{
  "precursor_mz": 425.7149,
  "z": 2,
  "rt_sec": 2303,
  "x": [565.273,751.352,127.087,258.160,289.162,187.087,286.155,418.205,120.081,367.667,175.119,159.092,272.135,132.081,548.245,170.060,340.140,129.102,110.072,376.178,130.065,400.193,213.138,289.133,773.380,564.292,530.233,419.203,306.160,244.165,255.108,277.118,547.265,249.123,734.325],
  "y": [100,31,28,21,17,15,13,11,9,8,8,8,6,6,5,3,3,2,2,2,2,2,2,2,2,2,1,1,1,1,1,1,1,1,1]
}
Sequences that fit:
  VWFQ[+0.9840]NR [99%]
Elemental formula: C40H55N11O10; Monoisotopic mass: 849.4133 Da; Bonds covered: 5 of 5; Order taken from the database: none
Annotation: Imm-F = 120.081, Imm-W = 159.092, y1 = 175.119, FQ[+0.9840]-CO internal = 249.123, a2 = 258.160, y2-NH3 = 272.135, FQ[+0.9840] internal = 277.118, b2 = 286.155, y2 = 289.162, y5-NH3++ = 367.667, y5++ = 376.178, y3-H2O = 400.193, y3 = 418.205, y4-H2O = 547.265, y4-NH3 = 548.245, y4 = 565.273, y5-NH3 = 734.325, y5 = 751.352

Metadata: The sample was prepared from Homo sapiens. The experiment used HCD for fragmentation.